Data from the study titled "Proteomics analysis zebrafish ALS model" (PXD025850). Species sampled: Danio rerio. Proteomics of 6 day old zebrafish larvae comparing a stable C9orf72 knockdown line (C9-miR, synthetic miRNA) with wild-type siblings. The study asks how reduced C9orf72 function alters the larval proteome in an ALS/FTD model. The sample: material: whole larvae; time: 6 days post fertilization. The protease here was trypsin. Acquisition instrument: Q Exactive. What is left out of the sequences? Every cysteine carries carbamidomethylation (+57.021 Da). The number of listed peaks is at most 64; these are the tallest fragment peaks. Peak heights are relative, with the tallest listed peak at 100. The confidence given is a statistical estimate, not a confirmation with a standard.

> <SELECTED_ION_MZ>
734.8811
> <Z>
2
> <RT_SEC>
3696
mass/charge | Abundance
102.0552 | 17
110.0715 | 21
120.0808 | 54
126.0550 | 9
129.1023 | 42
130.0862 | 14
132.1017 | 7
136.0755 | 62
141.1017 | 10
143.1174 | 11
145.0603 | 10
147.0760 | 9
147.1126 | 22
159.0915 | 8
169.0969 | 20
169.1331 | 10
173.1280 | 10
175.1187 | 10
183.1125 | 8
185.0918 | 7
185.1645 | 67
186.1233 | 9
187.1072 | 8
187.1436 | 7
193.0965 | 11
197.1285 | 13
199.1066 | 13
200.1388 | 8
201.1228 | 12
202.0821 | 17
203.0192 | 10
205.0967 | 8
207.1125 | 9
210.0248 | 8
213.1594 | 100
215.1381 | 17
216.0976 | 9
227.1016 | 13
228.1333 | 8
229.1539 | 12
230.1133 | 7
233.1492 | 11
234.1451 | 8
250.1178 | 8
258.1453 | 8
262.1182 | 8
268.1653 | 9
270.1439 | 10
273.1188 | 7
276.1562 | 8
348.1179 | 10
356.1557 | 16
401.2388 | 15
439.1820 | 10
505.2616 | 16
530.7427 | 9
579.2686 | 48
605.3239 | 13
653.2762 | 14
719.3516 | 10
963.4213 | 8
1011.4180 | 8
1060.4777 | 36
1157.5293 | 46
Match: IVVPPEDVDTQEK (99%)
Theoretical neutral mass: 1467.7457 Da
Mass error: +1.3 ppm
Explained intensity: 45%
Backbone bonds with an ion: 8 of 12
Protein match: Titin isoform X1 (ttn.2, A0AC58GHF7)
Protein positions: 11375-11387
What each peak is: 147.1126 = y1; 276.1562 = y2; 505.2616 = y4; 719.3516 = y6; 963.4213 = y8; 1060.4777 = y9; 530.7427 = y9++; 1157.5293 = y10; 579.2686 = y10++; 213.1594 = b2; 129.1023 = y1-H2O; 130.0862 = y1-NH3; 258.1453 = y2-H2O; 185.1645 = a2; 439.1820 = int. PPED; 653.2762 = int. PPEDVD; 102.0552 = imm(E)